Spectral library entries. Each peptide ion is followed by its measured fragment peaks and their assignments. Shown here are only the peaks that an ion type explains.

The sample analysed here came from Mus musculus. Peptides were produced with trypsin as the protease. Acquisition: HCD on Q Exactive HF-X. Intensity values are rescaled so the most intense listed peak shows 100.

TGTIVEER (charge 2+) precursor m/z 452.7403
- 72.081|36 [immonium V]
- 74.061|31 [a1]
- 84.045|34 [immonium E-H2O]
- 86.097|80 [immonium L/I]
- 112.087|16 [immonium R-NH3]
- 159.077|27 [b2]
- 175.119|100 [y1]
- 242.114|18 [b3-H2O]
- 260.125|26 [b3]
- 304.162|35 [y2]
- 393.209|22 [y7-H2O^2]
- 433.205|31 [y3]
- 532.271|61 [y4]
- 645.354|23 [y5]
Reliability: 99%

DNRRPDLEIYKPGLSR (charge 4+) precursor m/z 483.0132
- 136.076|21 [immonium Y]
- 173.128|8 [internal-LS-CO]
- 175.119|12 [y1]
- 201.123|6 [internal-LS]
- 215.139|9 [internal-LE-CO]
- 243.134|6 [internal-LE]
- 265.157|49 [y5^2]
- 292.164|5 [internal-YK]
- 375.234|5 [y3]
- 377.683|25 [b6^2]
- 432.256|41 [y4]
- 454.256|6 [y15^4]
- 454.506|6 [y15^4 isotope]
- 498.745|39 [b8^2]
- 512.283|5 [y5-NH3]
- 529.308|100 [y5]
- 555.288|30 [b9^2]
- 636.819|26 [b10^2]
- 700.865|28 [b11^2]
Reliability: 99%